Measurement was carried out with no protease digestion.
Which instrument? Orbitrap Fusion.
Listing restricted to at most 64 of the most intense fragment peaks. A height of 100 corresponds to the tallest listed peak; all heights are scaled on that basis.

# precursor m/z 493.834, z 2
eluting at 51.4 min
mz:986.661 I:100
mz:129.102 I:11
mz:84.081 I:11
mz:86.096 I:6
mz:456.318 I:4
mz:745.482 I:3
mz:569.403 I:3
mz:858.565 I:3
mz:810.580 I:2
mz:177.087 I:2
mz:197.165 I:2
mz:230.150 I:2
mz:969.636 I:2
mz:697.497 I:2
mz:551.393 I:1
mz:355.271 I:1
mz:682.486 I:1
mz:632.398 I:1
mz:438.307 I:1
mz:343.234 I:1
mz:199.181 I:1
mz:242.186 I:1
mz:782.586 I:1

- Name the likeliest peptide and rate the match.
  KLITKLISA 0.95

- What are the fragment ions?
  84.081  imm. K-NH3
86.096  imm. L/I
177.087  y2
242.186  b2
355.271  b3
438.307  b4-H2O
456.318  b4
632.398  y6
697.497  b6
745.482  y7
782.586  a7
810.580  b7
858.565  y8
986.661  prec